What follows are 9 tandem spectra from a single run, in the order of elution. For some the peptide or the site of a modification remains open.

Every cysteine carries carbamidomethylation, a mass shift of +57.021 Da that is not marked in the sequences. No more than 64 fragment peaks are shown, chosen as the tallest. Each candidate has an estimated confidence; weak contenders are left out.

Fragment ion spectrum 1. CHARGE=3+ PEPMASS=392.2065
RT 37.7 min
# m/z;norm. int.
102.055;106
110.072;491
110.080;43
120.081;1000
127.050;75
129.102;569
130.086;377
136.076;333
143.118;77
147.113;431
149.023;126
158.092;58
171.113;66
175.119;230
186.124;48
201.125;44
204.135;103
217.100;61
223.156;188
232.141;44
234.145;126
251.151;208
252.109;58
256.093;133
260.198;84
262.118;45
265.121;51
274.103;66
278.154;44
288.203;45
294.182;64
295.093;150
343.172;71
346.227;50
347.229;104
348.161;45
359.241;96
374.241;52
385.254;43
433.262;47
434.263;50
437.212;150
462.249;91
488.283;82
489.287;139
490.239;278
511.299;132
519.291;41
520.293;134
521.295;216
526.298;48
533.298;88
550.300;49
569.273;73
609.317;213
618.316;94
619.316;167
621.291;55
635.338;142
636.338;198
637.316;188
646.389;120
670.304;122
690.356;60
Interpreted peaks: none
Proposed sequence: unassigned

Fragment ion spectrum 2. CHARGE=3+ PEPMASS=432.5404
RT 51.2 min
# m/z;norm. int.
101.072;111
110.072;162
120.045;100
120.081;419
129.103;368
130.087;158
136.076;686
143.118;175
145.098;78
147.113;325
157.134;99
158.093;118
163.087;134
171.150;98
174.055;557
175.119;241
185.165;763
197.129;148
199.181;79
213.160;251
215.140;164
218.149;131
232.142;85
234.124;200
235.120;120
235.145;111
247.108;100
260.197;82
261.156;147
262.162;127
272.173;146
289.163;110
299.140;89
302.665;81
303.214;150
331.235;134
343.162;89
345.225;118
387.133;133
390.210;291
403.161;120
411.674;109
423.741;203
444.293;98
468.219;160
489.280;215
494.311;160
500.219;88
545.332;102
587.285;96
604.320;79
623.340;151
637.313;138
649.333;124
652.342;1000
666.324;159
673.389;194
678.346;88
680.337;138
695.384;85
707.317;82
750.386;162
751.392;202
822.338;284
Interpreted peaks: none
Proposed sequence: no reliable match

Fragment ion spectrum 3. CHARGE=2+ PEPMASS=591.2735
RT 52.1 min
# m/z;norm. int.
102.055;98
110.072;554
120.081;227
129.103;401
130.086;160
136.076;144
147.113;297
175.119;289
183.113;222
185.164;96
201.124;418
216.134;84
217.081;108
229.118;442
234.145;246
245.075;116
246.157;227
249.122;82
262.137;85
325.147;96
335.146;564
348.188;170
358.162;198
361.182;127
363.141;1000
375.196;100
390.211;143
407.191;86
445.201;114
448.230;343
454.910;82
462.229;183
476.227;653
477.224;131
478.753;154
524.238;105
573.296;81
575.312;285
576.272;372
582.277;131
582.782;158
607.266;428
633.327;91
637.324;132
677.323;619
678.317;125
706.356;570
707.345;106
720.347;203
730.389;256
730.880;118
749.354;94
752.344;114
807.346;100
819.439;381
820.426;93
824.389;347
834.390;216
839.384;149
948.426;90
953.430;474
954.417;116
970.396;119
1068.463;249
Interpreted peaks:
102.055: immonium E
120.081: immonium F
175.119: y1
201.124: a2
229.118: b2
358.162: b3
390.211: y3
477.224: y8 2+
576.272: y5
582.277: parent-H2O 2+
582.782: parent-H2O 2+ 13C
677.323: y6
824.389: y7
953.430: y8
1068.463: y9
Proposed sequence: LDEFTGETNR, 95%

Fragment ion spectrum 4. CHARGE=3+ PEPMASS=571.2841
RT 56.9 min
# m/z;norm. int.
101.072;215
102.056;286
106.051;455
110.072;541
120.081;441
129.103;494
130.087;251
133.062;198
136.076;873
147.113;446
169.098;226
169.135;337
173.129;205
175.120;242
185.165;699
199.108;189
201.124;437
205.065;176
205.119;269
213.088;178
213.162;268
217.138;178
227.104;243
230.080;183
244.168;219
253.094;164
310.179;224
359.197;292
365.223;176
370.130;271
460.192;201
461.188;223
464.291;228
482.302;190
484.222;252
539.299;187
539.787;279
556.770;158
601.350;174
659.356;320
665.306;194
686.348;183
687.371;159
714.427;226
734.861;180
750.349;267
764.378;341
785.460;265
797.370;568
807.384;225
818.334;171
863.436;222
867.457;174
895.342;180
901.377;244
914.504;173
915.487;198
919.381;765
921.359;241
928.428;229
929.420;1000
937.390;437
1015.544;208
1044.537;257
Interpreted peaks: none
Proposed sequence: unassigned

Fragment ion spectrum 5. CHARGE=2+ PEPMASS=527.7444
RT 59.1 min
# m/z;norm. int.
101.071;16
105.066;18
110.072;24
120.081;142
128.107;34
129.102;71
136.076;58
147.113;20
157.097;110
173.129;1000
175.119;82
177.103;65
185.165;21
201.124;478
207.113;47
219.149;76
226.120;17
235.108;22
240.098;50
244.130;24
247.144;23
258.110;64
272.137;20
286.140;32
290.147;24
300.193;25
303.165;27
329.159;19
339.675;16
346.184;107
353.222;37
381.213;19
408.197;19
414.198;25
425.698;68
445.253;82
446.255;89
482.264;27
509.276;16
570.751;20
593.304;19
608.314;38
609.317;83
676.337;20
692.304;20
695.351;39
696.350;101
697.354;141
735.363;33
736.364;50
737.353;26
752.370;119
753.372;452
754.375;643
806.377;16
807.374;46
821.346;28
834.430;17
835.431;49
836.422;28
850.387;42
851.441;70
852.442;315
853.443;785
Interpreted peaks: none
Proposed sequence: unknown

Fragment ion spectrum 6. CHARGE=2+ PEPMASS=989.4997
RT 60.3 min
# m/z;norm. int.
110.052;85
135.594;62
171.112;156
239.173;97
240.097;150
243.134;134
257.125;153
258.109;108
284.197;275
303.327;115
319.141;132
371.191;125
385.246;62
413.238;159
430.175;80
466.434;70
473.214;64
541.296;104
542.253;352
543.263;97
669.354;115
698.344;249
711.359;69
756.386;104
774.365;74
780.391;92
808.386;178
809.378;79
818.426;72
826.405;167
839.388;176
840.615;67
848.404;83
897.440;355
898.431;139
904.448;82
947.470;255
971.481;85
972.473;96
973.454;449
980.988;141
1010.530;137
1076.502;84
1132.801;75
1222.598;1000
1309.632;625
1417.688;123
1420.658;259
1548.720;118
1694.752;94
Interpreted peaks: none
Proposed sequence: no reliable match

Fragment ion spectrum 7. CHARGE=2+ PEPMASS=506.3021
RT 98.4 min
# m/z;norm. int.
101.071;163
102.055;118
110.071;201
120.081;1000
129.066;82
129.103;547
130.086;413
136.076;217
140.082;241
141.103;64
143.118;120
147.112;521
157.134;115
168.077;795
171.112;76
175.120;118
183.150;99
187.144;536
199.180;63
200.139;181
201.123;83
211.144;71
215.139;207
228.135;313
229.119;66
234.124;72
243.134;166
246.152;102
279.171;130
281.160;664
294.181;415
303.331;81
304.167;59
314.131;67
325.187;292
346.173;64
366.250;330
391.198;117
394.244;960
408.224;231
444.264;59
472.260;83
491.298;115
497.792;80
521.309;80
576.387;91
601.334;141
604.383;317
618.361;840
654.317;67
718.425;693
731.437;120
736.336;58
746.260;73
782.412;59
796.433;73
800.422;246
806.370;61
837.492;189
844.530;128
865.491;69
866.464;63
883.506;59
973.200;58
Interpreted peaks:
101.071: immonium Q
120.081: immonium F
129.103: y1-H2O
130.086: y1-NH3
136.076: immonium Y
147.112: y1
200.139: b2
246.152: b4 2+
294.181: y2
346.173: b3-NH3
491.298: b4
497.792: parent-NH3 2+
521.309: y4
718.425: b6
865.491: b7
883.506: y7
Proposed sequence: KAYKQVFK, 55%

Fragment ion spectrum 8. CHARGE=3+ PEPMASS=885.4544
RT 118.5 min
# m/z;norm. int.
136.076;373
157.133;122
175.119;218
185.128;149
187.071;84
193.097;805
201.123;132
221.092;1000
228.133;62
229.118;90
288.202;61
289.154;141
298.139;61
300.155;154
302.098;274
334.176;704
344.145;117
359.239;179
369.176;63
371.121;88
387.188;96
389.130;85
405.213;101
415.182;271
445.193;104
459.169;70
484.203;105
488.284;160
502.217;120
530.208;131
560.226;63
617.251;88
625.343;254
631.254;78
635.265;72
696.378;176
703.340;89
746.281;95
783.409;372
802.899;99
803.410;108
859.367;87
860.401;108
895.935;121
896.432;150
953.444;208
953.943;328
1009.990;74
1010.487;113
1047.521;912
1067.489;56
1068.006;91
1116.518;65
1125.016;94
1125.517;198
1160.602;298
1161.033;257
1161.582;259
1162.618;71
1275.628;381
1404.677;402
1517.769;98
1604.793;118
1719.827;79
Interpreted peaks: none
Proposed sequence: no confident match

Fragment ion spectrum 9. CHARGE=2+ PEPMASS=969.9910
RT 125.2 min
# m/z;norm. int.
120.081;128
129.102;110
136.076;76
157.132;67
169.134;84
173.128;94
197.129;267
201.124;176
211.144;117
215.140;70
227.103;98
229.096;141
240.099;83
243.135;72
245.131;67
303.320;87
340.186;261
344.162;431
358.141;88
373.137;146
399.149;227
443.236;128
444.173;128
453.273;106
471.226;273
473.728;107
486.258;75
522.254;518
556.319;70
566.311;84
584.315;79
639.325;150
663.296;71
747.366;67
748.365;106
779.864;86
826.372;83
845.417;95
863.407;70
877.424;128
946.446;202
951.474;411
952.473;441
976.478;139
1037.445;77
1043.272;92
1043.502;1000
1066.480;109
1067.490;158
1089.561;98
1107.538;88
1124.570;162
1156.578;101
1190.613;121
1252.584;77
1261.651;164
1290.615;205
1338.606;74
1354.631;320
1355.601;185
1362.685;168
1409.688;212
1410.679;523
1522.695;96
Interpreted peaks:
129.102: y1-H2O
136.076: immonium Y
173.128: a2
201.124: b2
748.365: y6
863.407: y7
976.478: y8
1089.561: y9
1190.613: y10
1261.651: y11
1362.685: y12
Proposed sequence: SLVNYTATILDLTEEEK, 90%

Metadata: Enzyme used for proteolysis: trypsin. MS/MS fragmentation: HCD.